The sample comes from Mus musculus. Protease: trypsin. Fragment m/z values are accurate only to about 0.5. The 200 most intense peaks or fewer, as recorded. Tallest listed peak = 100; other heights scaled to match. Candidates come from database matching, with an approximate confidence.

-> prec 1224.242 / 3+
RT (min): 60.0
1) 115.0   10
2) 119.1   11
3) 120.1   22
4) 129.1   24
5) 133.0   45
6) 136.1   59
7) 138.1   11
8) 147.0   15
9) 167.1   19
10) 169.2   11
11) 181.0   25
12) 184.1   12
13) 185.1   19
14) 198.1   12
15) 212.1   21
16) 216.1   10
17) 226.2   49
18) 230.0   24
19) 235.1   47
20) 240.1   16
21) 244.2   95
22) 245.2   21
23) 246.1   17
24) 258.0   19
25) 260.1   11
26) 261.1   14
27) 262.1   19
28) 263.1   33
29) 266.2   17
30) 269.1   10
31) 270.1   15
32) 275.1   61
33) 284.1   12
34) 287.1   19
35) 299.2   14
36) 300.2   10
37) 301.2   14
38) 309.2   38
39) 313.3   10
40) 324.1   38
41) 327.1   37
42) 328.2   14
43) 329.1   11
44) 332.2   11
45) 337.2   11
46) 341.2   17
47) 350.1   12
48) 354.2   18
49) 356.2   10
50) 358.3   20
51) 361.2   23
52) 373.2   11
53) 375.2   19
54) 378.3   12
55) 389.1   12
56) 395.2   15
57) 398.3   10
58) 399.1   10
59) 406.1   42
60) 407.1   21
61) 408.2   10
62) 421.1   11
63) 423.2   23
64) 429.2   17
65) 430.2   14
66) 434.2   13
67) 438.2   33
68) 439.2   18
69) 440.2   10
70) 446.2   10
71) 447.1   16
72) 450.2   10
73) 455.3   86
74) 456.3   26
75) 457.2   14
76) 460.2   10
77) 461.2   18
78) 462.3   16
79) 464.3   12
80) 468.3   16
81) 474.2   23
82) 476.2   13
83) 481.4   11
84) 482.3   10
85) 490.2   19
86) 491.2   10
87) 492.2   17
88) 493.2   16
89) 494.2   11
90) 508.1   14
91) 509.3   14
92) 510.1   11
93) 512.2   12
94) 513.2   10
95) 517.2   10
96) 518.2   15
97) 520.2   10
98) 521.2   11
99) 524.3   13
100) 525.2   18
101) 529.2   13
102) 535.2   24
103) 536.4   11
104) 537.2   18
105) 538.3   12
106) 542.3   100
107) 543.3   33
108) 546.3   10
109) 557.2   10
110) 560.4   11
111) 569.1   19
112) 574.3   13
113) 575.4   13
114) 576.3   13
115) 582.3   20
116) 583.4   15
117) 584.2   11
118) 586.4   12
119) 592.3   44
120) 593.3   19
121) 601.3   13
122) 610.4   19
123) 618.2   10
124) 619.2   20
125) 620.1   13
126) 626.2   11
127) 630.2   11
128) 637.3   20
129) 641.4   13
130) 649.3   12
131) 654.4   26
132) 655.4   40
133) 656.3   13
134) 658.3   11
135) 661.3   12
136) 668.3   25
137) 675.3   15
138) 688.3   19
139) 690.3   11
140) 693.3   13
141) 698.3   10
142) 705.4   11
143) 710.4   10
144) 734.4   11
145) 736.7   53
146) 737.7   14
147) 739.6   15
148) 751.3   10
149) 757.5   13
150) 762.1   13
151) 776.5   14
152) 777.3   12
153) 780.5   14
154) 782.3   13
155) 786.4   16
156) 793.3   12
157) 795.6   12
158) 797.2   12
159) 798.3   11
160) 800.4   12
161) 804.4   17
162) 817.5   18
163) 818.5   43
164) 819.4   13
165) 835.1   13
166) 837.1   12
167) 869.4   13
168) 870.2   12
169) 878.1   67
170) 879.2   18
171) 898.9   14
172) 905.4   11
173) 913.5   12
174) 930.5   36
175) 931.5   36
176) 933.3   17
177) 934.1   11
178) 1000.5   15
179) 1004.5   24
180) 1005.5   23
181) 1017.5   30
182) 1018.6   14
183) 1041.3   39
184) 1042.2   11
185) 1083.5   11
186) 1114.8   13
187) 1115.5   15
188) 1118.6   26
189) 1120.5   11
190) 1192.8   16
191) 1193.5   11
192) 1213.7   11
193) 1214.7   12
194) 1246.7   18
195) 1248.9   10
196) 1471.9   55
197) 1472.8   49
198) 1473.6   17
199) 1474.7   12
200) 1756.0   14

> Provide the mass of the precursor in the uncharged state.
3669.704 Da, which is the difference m/z − 1.00728 multiplied by 3.

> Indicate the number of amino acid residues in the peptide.
31 amino acid residues.

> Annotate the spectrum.
120.1: Imm-F; 136.1: Imm-Y; 147.0: y1; 226.2: y2-H2O; 235.1: a2; 244.2: y2; 263.1: b2; 358.3: y3; 395.2: a3; 423.2: b3; 438.2: y4-NH3; 455.3: y4; 456.3: y4 iso1; 520.2: b4-NH3; 537.2: b4; 542.3: y5; 543.3: y5 iso1; 655.4: y6; 656.3: y6 iso1; 668.3: b5; 736.7: y12++; 800.4: y7-H2O; 818.5: y7; 819.4: y7 iso1; 878.1: y15++; 1004.5: y8; 1041.3: y18++; 1083.5: b9; 1114.8: y19++; 1118.6: y9; 1246.7: y10; 1471.9: y12; 1472.8: y12 iso1

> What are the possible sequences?
1. VYC[+57.0215]NMETGQTC[+57.0215]VFPTQPSVPQKNWYISPNPK: 99%

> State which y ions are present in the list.
y1, y2, y3, y4, y5, y6, y7, y8, y9, y10, y12, y15, y18 and y19.

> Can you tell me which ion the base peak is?
What appears at m/z 542.3 is y5, namely the last 5 residues (SPNPK), charge 1+.